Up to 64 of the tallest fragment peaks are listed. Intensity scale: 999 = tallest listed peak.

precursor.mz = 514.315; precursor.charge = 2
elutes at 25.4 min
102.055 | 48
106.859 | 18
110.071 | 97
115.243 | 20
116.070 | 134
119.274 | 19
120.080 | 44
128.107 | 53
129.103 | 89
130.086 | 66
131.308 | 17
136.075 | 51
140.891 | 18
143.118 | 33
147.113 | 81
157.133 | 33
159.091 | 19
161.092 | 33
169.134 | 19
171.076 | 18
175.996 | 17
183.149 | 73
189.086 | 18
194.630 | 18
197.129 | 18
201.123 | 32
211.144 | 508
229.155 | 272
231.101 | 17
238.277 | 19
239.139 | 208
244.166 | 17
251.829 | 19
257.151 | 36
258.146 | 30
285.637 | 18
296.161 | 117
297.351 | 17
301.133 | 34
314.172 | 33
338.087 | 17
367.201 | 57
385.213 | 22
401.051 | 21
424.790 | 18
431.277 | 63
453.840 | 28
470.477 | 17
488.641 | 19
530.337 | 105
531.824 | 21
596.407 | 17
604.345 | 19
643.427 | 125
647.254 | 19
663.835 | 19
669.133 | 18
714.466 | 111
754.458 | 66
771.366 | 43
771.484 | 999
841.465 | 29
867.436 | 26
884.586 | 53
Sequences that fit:
  (+42.01)-TLGAIVRQK (confidence 99%)
Formula: C45H82N14O13; Monoisotopic mass: 1026.6186 Da; Protein match: Peroxisomal multifunctional enzyme type 2 (HSD17B4, P51659); Location: 252-260; Taxon: Homo sapiens; Residues whose order the peaks leave open: T1-L2, R7-Q8
Fragment assignments: 771.48 [y7], 229.16 [a2], 239.14 [b2-H2O], 116.07 [a1], 643.43 [y5], 296.16 [b3-H2O], 714.47 [y6], 530.34 [y4], 129.10 [y1-H2O], 147.11 [y1], 130.09 [y1-NH3], 754.46 [y7-NH3], 431.28 [y3], 367.20 [b4-H2O], 257.15 [b2], 314.17 [b3], 258.15 [y2-NH3], 385.21 [b4]

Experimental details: Source organism: Homo sapiens. Digested with trypsin. Precursor fragmentation: HCD.